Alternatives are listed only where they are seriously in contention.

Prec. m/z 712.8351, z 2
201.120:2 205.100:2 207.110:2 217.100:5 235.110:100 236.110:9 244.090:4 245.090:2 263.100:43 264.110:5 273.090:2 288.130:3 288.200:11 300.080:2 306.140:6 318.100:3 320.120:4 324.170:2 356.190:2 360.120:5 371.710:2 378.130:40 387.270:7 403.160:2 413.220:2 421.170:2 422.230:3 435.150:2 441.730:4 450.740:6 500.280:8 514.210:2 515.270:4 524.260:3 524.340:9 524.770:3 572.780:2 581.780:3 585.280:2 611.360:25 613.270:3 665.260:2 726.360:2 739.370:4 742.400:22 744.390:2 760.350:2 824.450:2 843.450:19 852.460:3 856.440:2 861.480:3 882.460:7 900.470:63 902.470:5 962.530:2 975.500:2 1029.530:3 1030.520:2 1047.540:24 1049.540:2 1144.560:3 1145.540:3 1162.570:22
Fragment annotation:
288.200,y2
387.270,y3
524.340,y4
611.360,y5
742.400,y6
371.710,y6 2+
843.450,y7
422.230,y7 2+
900.470,y8
450.740,y8 2+
1047.540,y9
1162.570,y10
581.780,y10 2+
263.100,b2
378.130,b3
413.220,y7-H2O 2+
882.460,y8-H2O
441.730,y8-H2O 2+
1029.530,y9-H2O
1030.520,y9-NH3
515.270,y9-H2O 2+
1144.560,y10-H2O
1145.540,y10-NH3
572.780,y10-H2O 2+
245.090,b2-H2O
360.120,b3-H2O
665.260,b6-H2O
235.110,a2
421.170,internal DFGT
Likeliest peptide: DFDFGTMSHVIR - confident
Modifications: none
Elemental formula: C63H93N17O19S
Bond coverage: 9 of 11
From protein: proton-translocating NAD(P)(+) transhydrogenase (Nnt, A0A8I6A0P0)
Neutral mass: 1423.656 Da
Cleavage: one end was not made by the enzyme
Order taken from the database: D1-F2, I11-R12

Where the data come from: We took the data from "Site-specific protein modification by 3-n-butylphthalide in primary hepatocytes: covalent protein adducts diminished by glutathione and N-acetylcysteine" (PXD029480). The sample is from Rattus norvegicus. Digestion of the proteins employed trypsin. Instrument | Q Exactive HF-X.